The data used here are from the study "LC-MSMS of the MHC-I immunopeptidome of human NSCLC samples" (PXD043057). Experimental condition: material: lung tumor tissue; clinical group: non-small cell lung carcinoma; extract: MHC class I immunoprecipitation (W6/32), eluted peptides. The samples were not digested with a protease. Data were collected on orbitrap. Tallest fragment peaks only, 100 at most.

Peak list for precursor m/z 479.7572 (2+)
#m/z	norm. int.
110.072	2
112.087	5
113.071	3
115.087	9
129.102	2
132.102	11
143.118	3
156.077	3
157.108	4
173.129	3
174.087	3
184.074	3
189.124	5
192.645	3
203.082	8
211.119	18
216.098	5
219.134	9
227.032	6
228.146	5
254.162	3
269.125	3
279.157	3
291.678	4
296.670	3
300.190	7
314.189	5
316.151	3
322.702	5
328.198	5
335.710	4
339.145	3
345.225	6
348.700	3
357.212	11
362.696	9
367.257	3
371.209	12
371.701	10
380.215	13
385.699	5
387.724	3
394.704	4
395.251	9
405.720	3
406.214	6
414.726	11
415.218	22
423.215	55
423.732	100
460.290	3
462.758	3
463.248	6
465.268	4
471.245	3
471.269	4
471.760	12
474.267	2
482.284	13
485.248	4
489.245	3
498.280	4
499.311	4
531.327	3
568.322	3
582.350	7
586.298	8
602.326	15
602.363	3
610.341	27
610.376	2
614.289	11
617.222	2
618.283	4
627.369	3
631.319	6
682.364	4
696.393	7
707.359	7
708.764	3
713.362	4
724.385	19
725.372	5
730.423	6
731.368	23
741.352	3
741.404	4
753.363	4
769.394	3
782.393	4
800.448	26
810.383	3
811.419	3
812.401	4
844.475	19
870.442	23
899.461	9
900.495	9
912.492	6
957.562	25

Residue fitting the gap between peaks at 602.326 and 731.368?
The gap is 129.042, which matches glutamate (E), residue mass 129.043.

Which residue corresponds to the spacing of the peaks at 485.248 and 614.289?
gap=129.041; residue=glutamate (E); residue mass=129.043

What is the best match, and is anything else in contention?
{"AREGAERGL": "99%"}

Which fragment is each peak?
R-NH3 immonium 112.087; y1 132.102; y2 189.124; b2-NH3 211.119; b2 228.146; y3-NH3 328.198; y3 345.225; b7²⁺ 385.699; precursor-NH3²⁺ 471.245; y4 474.267; b5 485.248; a6 586.298; y6 602.326; b6 614.289; y7-H2O 713.362; y7 731.368; b7-NH3 753.363; b8-NH3 810.383; y8-NH3 870.442